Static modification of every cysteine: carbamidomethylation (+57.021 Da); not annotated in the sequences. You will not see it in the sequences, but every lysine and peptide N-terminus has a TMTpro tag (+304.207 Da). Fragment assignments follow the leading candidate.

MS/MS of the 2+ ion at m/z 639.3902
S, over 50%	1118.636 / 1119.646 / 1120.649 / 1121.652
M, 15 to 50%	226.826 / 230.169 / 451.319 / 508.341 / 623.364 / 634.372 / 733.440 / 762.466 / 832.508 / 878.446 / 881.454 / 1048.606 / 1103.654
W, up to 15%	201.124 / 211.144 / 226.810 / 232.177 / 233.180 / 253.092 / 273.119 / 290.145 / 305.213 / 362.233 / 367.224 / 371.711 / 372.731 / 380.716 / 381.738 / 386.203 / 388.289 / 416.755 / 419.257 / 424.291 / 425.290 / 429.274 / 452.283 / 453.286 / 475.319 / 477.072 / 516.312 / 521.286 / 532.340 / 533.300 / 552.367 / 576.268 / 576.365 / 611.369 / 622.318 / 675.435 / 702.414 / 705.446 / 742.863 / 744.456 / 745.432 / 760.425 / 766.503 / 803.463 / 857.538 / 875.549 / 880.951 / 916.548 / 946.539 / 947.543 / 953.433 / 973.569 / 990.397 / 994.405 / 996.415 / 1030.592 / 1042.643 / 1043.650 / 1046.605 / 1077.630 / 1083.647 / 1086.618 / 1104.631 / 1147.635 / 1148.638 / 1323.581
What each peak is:
1103.654  b(8)
762.466  b(5)
305.213  whole tag
576.365  b(3)
857.538  b(6)-H2O
875.549  b(6)
675.435  b(4)
362.233  b(1)
744.456  b(5)-H2O
273.119  y(2)-NH3
803.463  y(7)
475.319  b(2)
386.203  y(3)-NH3
702.414  y(6)
516.312  y(4)
290.145  y(2)
916.548  y(8)
Top candidate: GLTVSLLDR
Estimated probability: 0.99
Mass error: -1.3 ppm
Intensity explained: 16%
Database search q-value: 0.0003
Protein: Uracil phosphoribosyltransferase (Bd1532, Q6MMU1)
Position in protein: 343-351
Organism: Bdellovibrio bacteriovorus
Precursor neutral mass: 1276.766 Da
Order not shown by the fragments: none

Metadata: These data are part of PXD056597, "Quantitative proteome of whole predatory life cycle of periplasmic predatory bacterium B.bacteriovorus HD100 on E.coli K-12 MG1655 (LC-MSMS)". Taxonomy: Bdellovibrio bacteriovorus HD100. Sample details: strain: HD100 and K-12 MG1655; material: cell pellet; genotype: wild type; medium: Ca/HEPES buffer. Digestion was done with trypsin. Which instrument? Orbitrap Fusion Lumos.